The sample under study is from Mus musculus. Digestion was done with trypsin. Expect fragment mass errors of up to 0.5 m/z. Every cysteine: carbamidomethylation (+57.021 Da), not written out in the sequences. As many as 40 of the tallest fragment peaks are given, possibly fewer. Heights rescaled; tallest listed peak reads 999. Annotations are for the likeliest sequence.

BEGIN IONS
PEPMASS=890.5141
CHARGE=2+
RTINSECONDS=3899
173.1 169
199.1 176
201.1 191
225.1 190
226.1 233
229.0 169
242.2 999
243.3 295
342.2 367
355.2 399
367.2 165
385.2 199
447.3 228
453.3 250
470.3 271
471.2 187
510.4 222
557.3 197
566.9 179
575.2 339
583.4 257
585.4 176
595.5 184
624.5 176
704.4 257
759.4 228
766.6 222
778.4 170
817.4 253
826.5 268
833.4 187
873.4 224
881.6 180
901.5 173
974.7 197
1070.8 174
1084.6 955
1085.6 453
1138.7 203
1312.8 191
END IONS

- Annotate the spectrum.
  242.2: b(2)
1084.6: y(11)
1085.6: y(11) isotope
355.2: b(3)
575.2: y(6)
704.4: y(7)
583.4: b(5)
817.4: y(8)
447.3: y(4)
557.3: y(6)-H2O
1312.8: y(13)
225.1: b(2)-NH3
833.4: b(8)-NH3
881.6: p-H2O 2+

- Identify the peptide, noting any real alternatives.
  - IQLLDLPGIIEGAKDGK (firm, 99%)

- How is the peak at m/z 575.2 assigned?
  m/z 575.2 = y(6); the last 6 residues (GAKDGK), charge 1+.

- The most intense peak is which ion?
  Assignment for m/z 242.2: b(2), i.e. the first 2 residues (IQ), charge 1+.

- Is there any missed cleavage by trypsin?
  After K14; 1 in total.

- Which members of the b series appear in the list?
  b2, b3 and b5.